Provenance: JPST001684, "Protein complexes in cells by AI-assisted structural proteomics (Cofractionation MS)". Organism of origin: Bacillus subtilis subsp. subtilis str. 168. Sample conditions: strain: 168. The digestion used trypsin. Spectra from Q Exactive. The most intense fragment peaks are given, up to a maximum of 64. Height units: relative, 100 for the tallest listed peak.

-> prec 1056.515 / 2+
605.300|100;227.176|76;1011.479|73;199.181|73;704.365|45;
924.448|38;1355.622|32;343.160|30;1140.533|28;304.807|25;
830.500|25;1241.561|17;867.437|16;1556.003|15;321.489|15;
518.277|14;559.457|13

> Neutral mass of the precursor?
(m/z − 1.00728) × 2 = 2111.015 Da.

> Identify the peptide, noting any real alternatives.
LILNDSTNTESGYVSNQTR
Est. probability: 99%
Other contenders: none in contention

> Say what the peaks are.
199.181: a2
227.176: b2
343.160: LND internal
518.277: y4
605.300: y5
704.365: y6
867.437: y7
924.448: y8
1011.479: y9
1140.533: y10
1241.561: y11
1355.622: y12

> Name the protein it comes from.
Membrane protein NfeD1b (nfeD1, P54465), residues 362 to 380.

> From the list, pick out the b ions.
b2.

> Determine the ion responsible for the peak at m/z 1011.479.
m/z 1011.479 = y9; the last 9 residues (SGYVSNQTR), charge 1+.

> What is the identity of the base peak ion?
The ion y5 accounts for m/z 605.300: the last 5 residues (SNQTR), charge 1+.